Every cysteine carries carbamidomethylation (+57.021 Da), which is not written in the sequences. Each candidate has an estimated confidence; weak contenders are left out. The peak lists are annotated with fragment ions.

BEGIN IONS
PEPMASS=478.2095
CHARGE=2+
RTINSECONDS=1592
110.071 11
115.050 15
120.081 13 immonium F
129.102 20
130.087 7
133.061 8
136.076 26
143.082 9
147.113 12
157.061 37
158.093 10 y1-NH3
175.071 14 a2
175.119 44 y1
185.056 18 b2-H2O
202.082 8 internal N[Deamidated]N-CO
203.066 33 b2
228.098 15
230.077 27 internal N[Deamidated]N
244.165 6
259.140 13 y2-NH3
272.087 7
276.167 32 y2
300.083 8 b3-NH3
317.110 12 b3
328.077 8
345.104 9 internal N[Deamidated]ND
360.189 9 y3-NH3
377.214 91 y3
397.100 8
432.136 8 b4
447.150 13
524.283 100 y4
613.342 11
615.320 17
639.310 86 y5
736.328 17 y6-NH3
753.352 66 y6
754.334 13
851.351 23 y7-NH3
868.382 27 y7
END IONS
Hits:
#1 SN[Deamidated]NDFTTR, toss-up
#2 SNN[Deamidated]DFTTR, long shot
The site of the modification is ambiguous.
Taxon: Homo sapiens | Observed mass: 954.404 Da

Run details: The sample analysed here came from Homo sapiens. Conditions of this sample: clinical group: histologically normal; time: adult; material: rectum; extract: SDS-PAGE gel protein fractionation; method: gel fractionation, LTQ Orbitrap Elite; fraction: 05. For digestion, trypsin was used. MS/MS fragmentation: HCD.